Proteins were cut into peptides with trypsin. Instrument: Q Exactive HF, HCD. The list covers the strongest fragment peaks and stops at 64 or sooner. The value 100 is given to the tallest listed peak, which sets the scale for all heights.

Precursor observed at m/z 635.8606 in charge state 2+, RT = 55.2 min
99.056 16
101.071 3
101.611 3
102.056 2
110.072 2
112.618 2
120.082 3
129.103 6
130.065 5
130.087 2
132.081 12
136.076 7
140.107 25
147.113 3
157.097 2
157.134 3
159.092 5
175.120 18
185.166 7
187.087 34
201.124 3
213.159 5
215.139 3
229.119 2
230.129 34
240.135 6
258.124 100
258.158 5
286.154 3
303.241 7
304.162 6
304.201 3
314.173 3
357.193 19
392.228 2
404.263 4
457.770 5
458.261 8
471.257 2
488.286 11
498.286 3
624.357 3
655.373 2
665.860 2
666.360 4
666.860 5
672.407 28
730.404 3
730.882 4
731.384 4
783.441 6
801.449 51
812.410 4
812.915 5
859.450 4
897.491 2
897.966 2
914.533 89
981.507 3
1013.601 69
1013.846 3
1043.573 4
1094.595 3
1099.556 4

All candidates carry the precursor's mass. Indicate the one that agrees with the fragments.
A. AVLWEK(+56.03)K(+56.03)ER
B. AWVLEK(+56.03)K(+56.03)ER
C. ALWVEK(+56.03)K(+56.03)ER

Choice B (AWVLEK(+56.03)K(+56.03)ER). The b and y ion matches total 7 for A, 12 for B and 7 for C.

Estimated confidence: high, 90%
Peak identities: imm. E 102.056; imm. W 159.092; y1 175.120; internal VL-CO 185.166; internal VL 213.159; a2 230.129; b2 258.124; y2-H2O 286.154; y2 304.162; internal EK(+56.03) 314.173; b3 357.193; b6++ 392.228; y6++ 457.770; y3-NH3 471.257; y3 488.286; y4-NH3 655.373; y4 672.407; b6 783.441; y5 801.449; y6 914.533; y7 1013.601